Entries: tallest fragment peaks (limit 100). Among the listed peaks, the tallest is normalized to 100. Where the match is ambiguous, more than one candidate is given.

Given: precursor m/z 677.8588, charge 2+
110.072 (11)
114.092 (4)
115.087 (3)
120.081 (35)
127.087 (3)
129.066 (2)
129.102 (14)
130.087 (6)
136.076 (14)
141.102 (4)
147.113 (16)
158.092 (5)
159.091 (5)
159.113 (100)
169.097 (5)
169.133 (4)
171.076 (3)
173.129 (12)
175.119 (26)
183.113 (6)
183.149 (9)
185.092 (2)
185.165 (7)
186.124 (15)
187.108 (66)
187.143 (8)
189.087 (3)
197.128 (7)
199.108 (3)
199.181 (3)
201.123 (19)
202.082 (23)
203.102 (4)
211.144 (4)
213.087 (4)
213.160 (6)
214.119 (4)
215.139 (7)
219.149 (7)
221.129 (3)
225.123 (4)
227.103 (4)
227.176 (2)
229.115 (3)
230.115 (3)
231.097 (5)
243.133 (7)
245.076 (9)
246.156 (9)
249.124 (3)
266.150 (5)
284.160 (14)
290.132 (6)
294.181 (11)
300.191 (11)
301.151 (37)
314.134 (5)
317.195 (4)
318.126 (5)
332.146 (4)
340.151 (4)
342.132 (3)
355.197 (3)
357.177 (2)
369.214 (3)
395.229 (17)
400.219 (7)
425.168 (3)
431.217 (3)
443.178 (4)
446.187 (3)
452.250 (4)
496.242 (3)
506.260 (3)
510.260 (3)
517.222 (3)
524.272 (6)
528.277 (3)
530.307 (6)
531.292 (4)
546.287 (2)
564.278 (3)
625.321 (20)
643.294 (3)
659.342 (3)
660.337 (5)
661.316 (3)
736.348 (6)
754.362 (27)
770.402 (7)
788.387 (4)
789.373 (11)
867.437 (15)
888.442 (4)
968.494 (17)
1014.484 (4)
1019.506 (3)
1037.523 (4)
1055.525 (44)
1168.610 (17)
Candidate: SVISTIETETFK (very strong)
Precursor error: +0.2 ppm
Explained intensity: 59%
Labelled peaks:
| m/z | ion |
|---|---|
| 120.08 | imm. F |
| 129.10 | y1-H2O |
| 130.09 | y1-NH3 |
| 147.11 | y1 |
| 159.11 | a2 |
| 169.10 | b2-H2O |
| 171.08 | int. ST-H2O |
| 173.13 | int. IS-CO |
| 183.11 | int. IS-H2O |
| 185.17 | int. VI-CO |
| 187.11 | b2 |
| 187.14 | int. TI-CO |
| 189.09 | int. ST |
| 197.13 | int. TI-H2O |
| 201.12 | int. IS |
| 203.10 | int. ET-CO |
| 213.09 | int. ET-H2O |
| 213.16 | int. VI |
| 215.14 | int. TI |
| 221.13 | int. TF-CO |
| 225.12 | int. IE-H2O |
| 231.10 | int. ET |
| 243.13 | int. IE |
| 249.12 | int. TF |
| 294.18 | y2 |
| 300.19 | b3 |
| 314.13 | int. TET-H2O |
| 332.15 | int. TET |
| 369.21 | b4-H2O |
| 395.23 | y3 |
| 431.22 | int. STIE |
| 506.26 | y4-H2O |
| 524.27 | y4 |
| 625.32 | y5 |
| 736.35 | y6-H2O |
| 754.36 | y6 |
| 968.49 | y8 |
| 1037.52 | y9-H2O |
| 1055.53 | y9 |
| 1168.61 | y10 |

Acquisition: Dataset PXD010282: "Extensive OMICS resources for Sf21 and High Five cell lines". Species in the dataset: Spodoptera frugiperda and Trichoplusia ni. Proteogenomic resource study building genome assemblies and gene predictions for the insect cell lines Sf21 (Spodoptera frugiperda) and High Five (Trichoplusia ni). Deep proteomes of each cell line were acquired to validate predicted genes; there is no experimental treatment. Sample conditions: strain: Sf21; material: cells; extract: tryptic peptides, high pH reversed-phase prefractionated; method: MaxQuant Andromeda peak list, HCD FTMS. The proteins had been digested by trypsin. Note that fragments of known charge are reported as if singly charged.